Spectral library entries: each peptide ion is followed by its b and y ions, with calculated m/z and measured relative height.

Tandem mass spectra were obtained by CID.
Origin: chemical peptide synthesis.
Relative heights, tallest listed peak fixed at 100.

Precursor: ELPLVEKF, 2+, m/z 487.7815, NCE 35
166.086[28] = y1
243.134[15] = b2
294.181[10] = y2
340.187[4] = b3
366.718[100] = y6++
405.242[28] = b7++
423.224[68] = y3
453.271[4] = b4
522.292[23] = y4
552.339[4] = b5
635.376[3] = y5
681.382[4] = b6
732.429[48] = y6
809.477[30] = b7

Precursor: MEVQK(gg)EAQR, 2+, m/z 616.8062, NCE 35
252.132[2] = y4++
261.090[26] = b2
303.178[13] = y2
360.159[23] = b3
373.201[7] = y5++
374.215[21] = y3
486.765[100] = y7++
488.217[11] = b4
503.257[35] = y4
551.286[12] = y8++
730.355[11] = b5
745.395[33] = y5
859.398[8] = b6
873.454[32] = y6
930.435[3] = b7
972.522[20] = y7
1058.494[25] = b8
1101.565[5] = y8

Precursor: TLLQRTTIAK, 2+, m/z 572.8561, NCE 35
215.139[18] = b2
218.150[28] = y2
306.695[1] = b5++
328.223[5] = b3
331.234[9] = y3
345.219[2] = y6++
357.219[2] = b6++
407.743[3] = b7++
409.248[6] = y7++
432.282[9] = y4
456.282[13] = b4
464.285[5] = b8++
465.790[85] = y8++
499.803[6] = b9++
522.332[16] = y9++
533.329[18] = y5
612.383[14] = b5
689.430[19] = y6
713.430[12] = b6
814.478[30] = b7
817.489[33] = y7
927.562[89] = b8
930.573[58] = y8
998.599[100] = b9

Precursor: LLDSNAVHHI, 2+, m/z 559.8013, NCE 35
227.175[22] = b2
269.161[17] = y2
342.202[14] = b3
345.688[2] = y6++
389.204[11] = y7++
406.220[33] = y3
429.234[9] = b4
446.717[74] = y8++
494.254[39] = b9++
503.259[100] = y9++
505.288[24] = y4
543.277[6] = b5
576.325[16] = y5
614.314[7] = b6
690.368[15] = y6
713.383[7] = b7
777.400[31] = y7
850.442[10] = b8
892.427[98] = y8
987.501[6] = b9
1005.511[5] = y9

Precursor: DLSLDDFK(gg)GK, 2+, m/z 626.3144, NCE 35
204.134[9] = y2
229.118[14] = b2
316.150[22] = b3
412.201[4] = y6++
429.234[8] = b4
446.272[19] = y3
468.743[5] = y7++
512.259[100] = y8++
524.751[6] = b8++
544.261[22] = b5
553.262[11] = b9++
568.801[53] = y9++
593.341[33] = y4
659.288[11] = b6
708.367[27] = y5
806.357[9] = b7
823.394[82] = y6
936.479[37] = y7
1023.511[58] = y8
1048.495[23] = b8
1105.516[7] = b9
1136.595[3] = y9

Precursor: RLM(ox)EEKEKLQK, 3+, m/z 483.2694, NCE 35
147.113[9] = y1
258.679[4] = y4++
387.248[22] = y6++
388.255[26] = y3
402.208[9] = b6++
417.228[9] = b3
451.769[83] = y7++
466.729[65] = b7++
516.350[22] = y4
530.776[26] = b8++
546.270[87] = b4
587.318[26] = b9++
645.393[30] = y5
646.350[13] = y10++
651.348[100] = b10++
675.313[30] = b5
803.408[9] = b6
932.451[4] = b7

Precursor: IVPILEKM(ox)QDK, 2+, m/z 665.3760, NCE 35
537.234[2] = y4
559.300[100] = y9++
608.834[3] = y10++
794.371[3] = y6
907.455[4] = y7
1117.592[7] = y9